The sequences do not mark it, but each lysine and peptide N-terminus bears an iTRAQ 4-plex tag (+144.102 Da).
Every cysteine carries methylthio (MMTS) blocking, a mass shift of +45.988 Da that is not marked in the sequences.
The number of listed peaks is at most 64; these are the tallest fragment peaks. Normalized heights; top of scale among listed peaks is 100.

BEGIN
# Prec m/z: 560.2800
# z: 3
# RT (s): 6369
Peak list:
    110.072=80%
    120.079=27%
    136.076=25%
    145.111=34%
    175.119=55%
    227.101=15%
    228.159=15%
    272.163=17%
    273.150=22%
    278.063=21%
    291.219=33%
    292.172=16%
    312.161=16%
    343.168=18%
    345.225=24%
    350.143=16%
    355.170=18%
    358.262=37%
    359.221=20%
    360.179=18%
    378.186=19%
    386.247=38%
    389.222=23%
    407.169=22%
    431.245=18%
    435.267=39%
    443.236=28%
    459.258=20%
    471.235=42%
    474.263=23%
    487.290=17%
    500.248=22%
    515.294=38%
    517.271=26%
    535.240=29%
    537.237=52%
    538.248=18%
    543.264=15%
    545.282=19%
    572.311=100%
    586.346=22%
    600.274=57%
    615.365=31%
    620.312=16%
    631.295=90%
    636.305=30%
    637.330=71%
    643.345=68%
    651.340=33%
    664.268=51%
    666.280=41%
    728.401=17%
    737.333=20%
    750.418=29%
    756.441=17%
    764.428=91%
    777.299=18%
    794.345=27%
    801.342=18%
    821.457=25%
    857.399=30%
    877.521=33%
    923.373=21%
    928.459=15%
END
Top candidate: AGLEGALEQCQVDR, very high
Mods: only the fixed ones
Monoisotopic mass: 1677.7936 Da
Mass error: +14.6 ppm
Bonds covered: 9 of 13
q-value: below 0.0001
Source protein: Xaa-Pro aminopeptidase (DN052_10395, A0A2W1K2P5)
Position in protein: 95-108
Residues whose order the peaks leave open: A1-L3, E8-Q9, V12-D13
Labelled peaks:
175.119	y1
389.222	y3
517.271	y4
666.280	y5
923.373	y7
386.247	b3
515.294	b4
572.311	b5
643.345	b6
756.441	b7
500.248	y4-NH3
777.299	y6-NH3
358.262	a3
145.111	whole tag
Probably co-isolated: WQGDPEALYEGLR, 3+, precursor 559.95. Ions: y3 345.225, y4 474.263, b4 631.295, y5 637.330, y6 750.418

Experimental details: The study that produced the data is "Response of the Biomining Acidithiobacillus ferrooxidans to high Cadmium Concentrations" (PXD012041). Species of origin: Acidithiobacillus ferrooxidans ATCC 53993. Conditions of this sample: strain: ATCC 53993; material: cells; itraq mix: control (114), adapted to 100 mM CdSO4 (115), 60 min shock in 75 mM CdSO4 (116). The protein sample was treated with trypsin for digestion. MS/MS acquired on TripleTOF 5600.